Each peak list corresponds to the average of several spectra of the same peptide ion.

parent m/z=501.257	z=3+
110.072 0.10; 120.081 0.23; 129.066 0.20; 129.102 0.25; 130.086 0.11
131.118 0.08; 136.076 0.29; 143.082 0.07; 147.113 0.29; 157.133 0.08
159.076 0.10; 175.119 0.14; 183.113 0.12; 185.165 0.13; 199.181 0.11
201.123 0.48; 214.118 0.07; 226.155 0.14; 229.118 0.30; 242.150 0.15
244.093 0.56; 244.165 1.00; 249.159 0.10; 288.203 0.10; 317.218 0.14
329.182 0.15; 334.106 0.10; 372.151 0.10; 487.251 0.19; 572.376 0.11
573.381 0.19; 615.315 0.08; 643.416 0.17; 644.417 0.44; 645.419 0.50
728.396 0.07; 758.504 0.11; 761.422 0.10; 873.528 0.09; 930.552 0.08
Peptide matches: {"LDLVDAM[Oxidation]IQGADPK": "90%"}
Formula: C64H108N16O23S
Calculated monoisotopic mass: 1500.7494 Da
Explained intensity: 47%
Bond coverage: 6 of 13
Species: Escherichia coli
Residues whose order the peaks leave open: L1-D2, L3-M7, G10-D12
Explained peaks: 129.102 [y1-H2O] | 130.086 [y1-NH3] | 147.113 [y1] | 201.123 [a2] | 226.155 [y2-H2O] | 229.118 [b2] | 244.093 [int GAD] | 244.165 [y2] | 334.106 [int DAM[Oxidation]] | 372.151 [int QGAD] | 487.251 [y5] | 615.315 [y6] | 728.396 [y7]

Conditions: Organism(s): Escherichia coli. Peptides were fragmented with HCD.